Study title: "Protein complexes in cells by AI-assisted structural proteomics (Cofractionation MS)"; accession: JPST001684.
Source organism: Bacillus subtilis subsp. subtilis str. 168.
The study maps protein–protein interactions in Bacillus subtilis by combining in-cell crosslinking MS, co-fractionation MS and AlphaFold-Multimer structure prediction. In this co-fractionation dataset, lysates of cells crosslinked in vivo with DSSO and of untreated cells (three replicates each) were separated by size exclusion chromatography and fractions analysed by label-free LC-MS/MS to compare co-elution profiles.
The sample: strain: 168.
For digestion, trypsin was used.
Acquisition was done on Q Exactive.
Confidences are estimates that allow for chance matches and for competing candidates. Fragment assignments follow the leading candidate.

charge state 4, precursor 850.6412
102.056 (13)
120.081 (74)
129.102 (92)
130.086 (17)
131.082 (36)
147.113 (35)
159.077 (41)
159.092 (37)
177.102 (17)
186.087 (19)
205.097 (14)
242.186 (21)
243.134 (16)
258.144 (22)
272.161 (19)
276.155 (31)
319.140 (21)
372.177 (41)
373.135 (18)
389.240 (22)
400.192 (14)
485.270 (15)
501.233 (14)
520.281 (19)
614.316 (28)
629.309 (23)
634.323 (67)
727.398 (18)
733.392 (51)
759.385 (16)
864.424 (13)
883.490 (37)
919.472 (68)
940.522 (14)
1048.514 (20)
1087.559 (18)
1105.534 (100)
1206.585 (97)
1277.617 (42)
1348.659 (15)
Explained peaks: imm(E) = 102.056, imm(F) = 120.081, y(1)-H2O+ = 129.102, y(1)-NH3+ = 130.086, a(2)+ = 131.082, y(1)+ = 147.113, b(2)+ = 159.077, y(2)-H2O+ = 242.186, b(3)+ = 272.161, y(7)+ = 759.385
Assignment: SAIANAEHNYEMDANNLVISQAFVDEGPTLK, carrying a calcium ion in place of two protons (+37.947 Da) at an undetermined site, uncertain, 40%; else none of these, uncertain, 60%
Observed mass: 3398.536 Da